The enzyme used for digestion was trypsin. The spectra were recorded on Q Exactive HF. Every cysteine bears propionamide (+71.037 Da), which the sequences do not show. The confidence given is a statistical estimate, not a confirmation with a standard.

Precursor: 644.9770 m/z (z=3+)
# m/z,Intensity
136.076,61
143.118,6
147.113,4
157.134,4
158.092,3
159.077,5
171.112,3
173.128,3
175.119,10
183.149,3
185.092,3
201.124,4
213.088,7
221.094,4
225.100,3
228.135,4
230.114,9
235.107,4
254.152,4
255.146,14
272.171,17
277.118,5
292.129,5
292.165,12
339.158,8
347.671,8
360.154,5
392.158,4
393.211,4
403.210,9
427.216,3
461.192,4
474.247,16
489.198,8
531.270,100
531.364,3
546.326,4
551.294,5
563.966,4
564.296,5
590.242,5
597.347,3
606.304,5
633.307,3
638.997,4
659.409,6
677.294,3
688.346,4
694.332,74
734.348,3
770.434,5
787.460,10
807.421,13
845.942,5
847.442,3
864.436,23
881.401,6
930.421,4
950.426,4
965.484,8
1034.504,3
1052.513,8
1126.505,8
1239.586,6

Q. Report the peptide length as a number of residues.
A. Its length is 17 residues.

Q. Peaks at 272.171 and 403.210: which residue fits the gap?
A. The gap equals 131.039 and corresponds to methionine (M), which has a residue mass of 131.040.

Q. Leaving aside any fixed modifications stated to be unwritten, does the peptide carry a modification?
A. The answer is no.

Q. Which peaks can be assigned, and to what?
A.
- y1, 175.119
- y2, 272.171
- y3, 403.210
- y4, 474.247
- y5, 531.270
- y6, 694.332
- y6²⁺, 347.671
- y7, 807.421
- y8, 864.436
- y9, 965.484
- y10, 1052.513
- b2, 292.165
- b3, 393.211
- b7, 881.401
- b10, 1126.505
- b11, 1239.586
- y1-NH3, 158.092
- y2-NH3, 255.146
- y6-NH3²⁺, 339.158
- y10-H2O, 1034.504
- b6-H2O, 734.348
- b8-H2O, 950.426
- int(GL-CO), 143.118
- int(TG), 159.077
- int(GL), 171.112
- int(PD-CO), 185.092
- int(PD), 213.088
- int(YG), 221.094
- int(FE), 277.118
- int(YGA), 292.129
- int(PDF), 360.154
- int(PDFE), 489.198
- imm Y, 136.076

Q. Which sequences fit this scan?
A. YKTPDFESTGLYGAMPR
Reliability: 99%

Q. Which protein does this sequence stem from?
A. Glycine amidinotransferase, mitochondrial (GATM, Q2HJ74), residues 153 to 169 (other genes whose proteins hold it: 1).